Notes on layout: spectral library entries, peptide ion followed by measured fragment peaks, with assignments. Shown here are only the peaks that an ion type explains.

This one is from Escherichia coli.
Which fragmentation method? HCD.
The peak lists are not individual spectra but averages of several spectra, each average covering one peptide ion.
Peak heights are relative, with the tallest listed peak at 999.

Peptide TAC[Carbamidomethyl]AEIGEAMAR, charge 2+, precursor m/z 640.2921
133.0432 631 Imm-C(cam)
145.0975 359 a2
158.0925 85 y1-NH3
173.0922 218 b2
175.1194 425 y1
246.1556 69 y2
333.1222 197 b3
361.1173 386 internal-C[Carbamidomethyl]AE
448.2344 254 y4
577.2761 109 y5
634.2979 999 y6
747.3830 623 y7
858.4130 84 y8-H2O
876.4274 504 y8
947.4647 502 y9
1107.4919 249 y10
Chance of being right: 99%

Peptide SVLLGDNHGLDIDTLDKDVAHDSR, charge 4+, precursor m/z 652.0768
158.0923 19 y1-NH3
159.1130 999 a2
175.1191 118 y1
187.1079 445 b2
187.1440 45 internal-TL-CO
199.1808 136 internal-LL-CO
215.1395 28 internal-TL
227.1754 53 internal-LL
252.1093 28 internal-NH
253.0932 24 internal-HD
262.1512 599 y2
300.1919 165 b3
377.1779 57 y3
400.1858 31 y7(2+)
464.2362 104 y8(2+)
514.2372 96 y4
521.7497 52 y9(2+)
578.2917 34 y10(2+)
585.2741 179 y5
628.8157 102 y11(2+)
636.3140 38 y17(3+)
684.3430 166 y6
686.3306 36 y12(2+)
731.6781 153 y20(3+)
742.8699 53 y13(2+)
769.3724 126 y21(3+)
799.3701 231 y7
807.0685 93 y22(3+)
856.9288 31 y15(2+)
885.4363 149 y16(2+)
927.4648 97 y8
953.9702 44 y17(2+)
1042.4926 135 y9
1097.0082 44 y20(2+)
1163.5707 35 b22-H2O(2+)
Chance of being right: 99%

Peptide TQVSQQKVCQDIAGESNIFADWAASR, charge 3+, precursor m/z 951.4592
101.0710 277 Imm-Q
102.0551 130 Imm-E
120.0806 445 Imm-F
129.0657 135 internal-AG
141.0656 107 internal-AS-H2O
158.0922 78 y1-NH3
159.0763 97 internal-AS
159.0912 175 Imm-W
175.1185 248 y1
185.1270 250 internal-IA
201.1228 161 internal-DI-CO
202.0818 97 internal-SN
212.1025 133 b2-H2O
213.0864 275 b2-NH3
229.1180 121 internal-DI
230.1128 999 b2
258.1076 81 internal-AGE
262.1504 103 y2
329.1812 225 b3
333.1870 120 y3
347.1010 134 internal-CQD
404.2240 171 y4
590.3031 805 y5
623.2963 91 b11(2+)
672.3259 70 b6
705.3284 186 y6
776.3670 393 y7
899.4918 107 b8
923.4349 864 y8
1036.5127 190 y9
1150.5568 116 y10
1237.5909 189 y11
1423.6541 106 y13
Chance of being right: 99%